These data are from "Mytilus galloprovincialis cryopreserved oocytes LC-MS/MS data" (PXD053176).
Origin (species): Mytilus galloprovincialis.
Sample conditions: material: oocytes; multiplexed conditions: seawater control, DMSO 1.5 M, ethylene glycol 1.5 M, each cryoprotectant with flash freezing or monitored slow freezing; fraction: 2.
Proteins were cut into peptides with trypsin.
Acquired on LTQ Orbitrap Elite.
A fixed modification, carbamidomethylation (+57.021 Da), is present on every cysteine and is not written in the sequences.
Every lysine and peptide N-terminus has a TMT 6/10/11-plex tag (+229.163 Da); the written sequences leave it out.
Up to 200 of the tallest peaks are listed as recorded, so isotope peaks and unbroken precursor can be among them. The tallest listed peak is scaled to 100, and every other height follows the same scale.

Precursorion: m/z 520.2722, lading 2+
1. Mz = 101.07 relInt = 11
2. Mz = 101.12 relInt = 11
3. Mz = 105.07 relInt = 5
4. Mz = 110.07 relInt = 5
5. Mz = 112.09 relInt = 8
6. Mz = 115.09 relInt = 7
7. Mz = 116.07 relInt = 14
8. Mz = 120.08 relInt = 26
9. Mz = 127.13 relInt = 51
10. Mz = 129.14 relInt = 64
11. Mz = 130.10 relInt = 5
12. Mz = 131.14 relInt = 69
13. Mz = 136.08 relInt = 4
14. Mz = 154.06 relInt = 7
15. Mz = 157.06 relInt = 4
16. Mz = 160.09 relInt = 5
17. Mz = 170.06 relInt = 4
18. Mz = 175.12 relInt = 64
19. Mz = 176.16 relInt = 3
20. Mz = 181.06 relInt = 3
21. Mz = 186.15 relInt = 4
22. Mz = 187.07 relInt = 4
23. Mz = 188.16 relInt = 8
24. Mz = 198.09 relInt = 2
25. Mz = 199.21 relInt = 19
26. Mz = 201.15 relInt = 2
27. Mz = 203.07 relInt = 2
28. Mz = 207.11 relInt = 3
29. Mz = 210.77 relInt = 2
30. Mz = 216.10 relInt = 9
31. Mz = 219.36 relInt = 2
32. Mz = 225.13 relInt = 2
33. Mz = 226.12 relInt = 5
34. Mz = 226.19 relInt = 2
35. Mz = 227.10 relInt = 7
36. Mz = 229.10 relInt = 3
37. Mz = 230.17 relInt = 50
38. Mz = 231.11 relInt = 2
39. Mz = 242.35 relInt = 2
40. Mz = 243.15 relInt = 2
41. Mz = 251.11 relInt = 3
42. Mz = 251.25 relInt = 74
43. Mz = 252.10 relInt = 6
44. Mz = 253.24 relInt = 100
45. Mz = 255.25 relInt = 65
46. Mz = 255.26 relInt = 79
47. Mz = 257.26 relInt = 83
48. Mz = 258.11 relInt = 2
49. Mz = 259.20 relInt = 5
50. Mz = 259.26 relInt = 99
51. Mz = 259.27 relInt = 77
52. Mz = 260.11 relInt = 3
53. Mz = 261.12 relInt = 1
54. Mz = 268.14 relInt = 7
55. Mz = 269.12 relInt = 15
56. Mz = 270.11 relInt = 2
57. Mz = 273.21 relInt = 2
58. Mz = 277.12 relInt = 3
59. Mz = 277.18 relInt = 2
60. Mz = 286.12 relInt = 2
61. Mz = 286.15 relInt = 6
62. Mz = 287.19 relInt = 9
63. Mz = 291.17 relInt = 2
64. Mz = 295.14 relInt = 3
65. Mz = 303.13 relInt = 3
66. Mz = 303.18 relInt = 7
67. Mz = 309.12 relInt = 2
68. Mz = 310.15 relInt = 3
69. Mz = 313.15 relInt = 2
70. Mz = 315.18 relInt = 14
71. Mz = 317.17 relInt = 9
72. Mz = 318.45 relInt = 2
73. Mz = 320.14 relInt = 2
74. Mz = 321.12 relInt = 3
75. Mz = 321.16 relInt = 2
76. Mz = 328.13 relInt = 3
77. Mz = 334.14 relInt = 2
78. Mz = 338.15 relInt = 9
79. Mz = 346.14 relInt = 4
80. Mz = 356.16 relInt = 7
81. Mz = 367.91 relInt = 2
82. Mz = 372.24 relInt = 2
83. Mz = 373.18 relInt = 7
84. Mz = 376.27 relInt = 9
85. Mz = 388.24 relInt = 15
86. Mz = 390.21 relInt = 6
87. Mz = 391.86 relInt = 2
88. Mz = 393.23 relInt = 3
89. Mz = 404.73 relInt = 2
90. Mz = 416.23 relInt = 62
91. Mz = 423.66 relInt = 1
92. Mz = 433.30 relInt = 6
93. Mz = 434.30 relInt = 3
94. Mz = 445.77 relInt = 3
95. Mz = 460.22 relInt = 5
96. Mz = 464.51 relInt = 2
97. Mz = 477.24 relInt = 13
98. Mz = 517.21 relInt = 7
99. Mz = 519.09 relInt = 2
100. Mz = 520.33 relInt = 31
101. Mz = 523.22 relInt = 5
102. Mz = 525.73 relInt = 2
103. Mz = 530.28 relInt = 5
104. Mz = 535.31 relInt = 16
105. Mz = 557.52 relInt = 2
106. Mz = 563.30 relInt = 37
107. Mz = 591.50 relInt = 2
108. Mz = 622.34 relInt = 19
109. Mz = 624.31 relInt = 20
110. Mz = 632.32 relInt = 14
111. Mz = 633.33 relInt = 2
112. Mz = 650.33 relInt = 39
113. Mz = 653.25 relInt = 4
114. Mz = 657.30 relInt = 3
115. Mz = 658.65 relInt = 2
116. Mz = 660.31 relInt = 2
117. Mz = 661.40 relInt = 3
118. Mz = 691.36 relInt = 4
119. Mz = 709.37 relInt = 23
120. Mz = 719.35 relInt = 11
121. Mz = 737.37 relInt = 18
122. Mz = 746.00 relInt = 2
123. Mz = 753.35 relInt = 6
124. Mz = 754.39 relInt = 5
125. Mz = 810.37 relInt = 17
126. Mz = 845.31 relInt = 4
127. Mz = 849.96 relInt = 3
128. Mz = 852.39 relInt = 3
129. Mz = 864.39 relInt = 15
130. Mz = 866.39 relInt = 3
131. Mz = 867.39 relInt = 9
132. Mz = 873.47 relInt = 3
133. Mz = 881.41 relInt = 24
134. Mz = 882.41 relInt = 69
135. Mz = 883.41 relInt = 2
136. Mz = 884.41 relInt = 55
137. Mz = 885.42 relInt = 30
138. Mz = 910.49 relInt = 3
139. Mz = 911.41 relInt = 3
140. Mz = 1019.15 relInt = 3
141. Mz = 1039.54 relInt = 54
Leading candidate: GEFSSQR
Probability correct: 0.99
Precursor error: +0.1 ppm
Matched intensity: 38%
Backbone bonds with an ion: 6 of 6
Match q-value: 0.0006
Explained peaks:
131.14 → reporter ion
129.14 → reporter ion
175.12 → y1
416.23 → b2
1039.54 → prec
127.13 → reporter ion
230.17 → intact tag
650.33 → b4
563.30 → b3
120.08 → imm(F)
709.37 → a5
624.31 → y5
622.34 → a4
737.37 → b5
535.31 → a3
388.24 → a2
632.32 → b4-H2O
477.24 → y4
719.35 → b5-H2O
101.07 → imm(Q)
287.19 → b1
112.09 → imm(R-NH3)
373.18 → y3-NH3
303.18 → y2
390.21 → y3
286.15 → y2-NH3
753.35 → y6
460.22 → y4-NH3
259.20 → a1
303.13 → SSQ internal
633.33 → b4-H2O M+1